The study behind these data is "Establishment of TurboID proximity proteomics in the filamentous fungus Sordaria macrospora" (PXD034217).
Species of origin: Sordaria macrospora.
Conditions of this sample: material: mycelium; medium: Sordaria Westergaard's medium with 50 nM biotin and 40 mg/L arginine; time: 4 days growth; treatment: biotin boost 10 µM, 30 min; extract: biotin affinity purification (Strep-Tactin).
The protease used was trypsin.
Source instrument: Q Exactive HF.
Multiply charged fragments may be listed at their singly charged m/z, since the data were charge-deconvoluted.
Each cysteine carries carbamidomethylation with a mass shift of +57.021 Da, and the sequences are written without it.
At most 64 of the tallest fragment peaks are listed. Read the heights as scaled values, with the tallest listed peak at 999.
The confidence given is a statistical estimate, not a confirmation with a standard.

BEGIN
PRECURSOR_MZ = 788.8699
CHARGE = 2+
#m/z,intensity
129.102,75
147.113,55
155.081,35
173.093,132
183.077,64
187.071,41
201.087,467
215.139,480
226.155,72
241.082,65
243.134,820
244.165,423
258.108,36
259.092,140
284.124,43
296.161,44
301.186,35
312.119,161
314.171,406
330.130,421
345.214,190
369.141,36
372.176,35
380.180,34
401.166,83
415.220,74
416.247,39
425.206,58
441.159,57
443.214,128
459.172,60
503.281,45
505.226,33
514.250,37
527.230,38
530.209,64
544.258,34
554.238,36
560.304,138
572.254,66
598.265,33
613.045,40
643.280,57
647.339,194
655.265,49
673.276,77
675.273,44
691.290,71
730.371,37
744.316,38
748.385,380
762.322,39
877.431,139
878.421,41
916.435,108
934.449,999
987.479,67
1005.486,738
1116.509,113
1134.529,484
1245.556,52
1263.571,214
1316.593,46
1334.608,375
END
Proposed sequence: LEAEEAGETSGSATPK, 99%
Formula: C64H105N17O29
Theoretical neutral mass: 1575.7264 Da
Intensity explained: 90%
Cleavages seen: 14 of 15
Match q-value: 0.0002
Annotation: 129.102 y1-H2O; 147.113 y1; 155.081 internal AT-H2O; 173.093 internal AT; 183.077 internal EA-H2O; 187.071 internal GE; 201.087 internal EA; 215.139 a2; 226.155 y2-H2O; 241.082 internal EE-H2O; 243.134 b2; 244.165 y2; 258.108 internal EAG; 259.092 internal EE; 296.161 b3-H2O; 312.119 internal EAE-H2O; 314.171 b3; 330.130 internal EAE; 345.214 y3; 401.166 internal AEEA; 415.220 a4; 416.247 y4; 425.206 b4-H2O; 443.214 b4; 459.172 internal EAEE; 503.281 y5; 544.258 a5; 560.304 y6; 572.254 b5; 647.339 y7; 730.371 y8-H2O; 748.385 y8; 877.431 y9; 916.435 y10-H2O; 934.449 y10; 987.479 y11-H2O; 1005.486 y11; 1116.509 y12-H2O; 1134.529 y12; 1245.556 y13-H2O; 1263.571 y13; 1316.593 y14-H2O; 1334.608 y14